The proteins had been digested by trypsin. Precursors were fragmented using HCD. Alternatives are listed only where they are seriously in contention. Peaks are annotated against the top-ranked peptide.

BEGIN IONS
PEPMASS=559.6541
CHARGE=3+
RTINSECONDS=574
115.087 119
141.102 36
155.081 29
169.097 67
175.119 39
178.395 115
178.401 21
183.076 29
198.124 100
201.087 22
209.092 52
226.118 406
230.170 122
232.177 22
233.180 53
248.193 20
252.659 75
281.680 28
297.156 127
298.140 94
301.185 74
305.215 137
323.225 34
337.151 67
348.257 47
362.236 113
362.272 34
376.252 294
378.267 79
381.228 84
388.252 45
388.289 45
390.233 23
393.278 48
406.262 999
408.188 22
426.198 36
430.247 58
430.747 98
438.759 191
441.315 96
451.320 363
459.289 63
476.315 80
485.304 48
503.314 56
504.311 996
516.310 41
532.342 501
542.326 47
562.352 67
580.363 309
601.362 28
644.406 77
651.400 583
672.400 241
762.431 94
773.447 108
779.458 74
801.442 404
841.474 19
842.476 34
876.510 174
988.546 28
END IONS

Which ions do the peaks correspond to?
451.320 = y1; 580.363 = y2; 651.400 = y3; 779.458 = y4; 390.233 = y4^2; 876.510 = y5; 438.759 = y5^2; 376.252 = b1; 504.311 = b2; 601.362 = b3; 672.400 = b4; 801.442 = b5; 562.352 = y2-H2O; 281.680 = y2-H2O^2; 762.431 = y4-NH3; 381.228 = y4-H2O^2; 430.247 = y5-NH3^2; 348.257 = a1; 476.315 = a2; 644.406 = a4; 773.447 = a5; 141.102 = internal PA-CO; 169.097 = internal PA; 183.076 = internal AE-H2O; 198.124 = internal QP-CO; 201.087 = internal AE; 226.118 = internal QP; 297.156 = internal QPA; 298.140 = internal PAE; 426.198 = internal QPAE; 305.215 = whole tag

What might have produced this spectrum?
(tmtpro)-AQPAEPQAEK(tmtpro)
Reliability: 0.99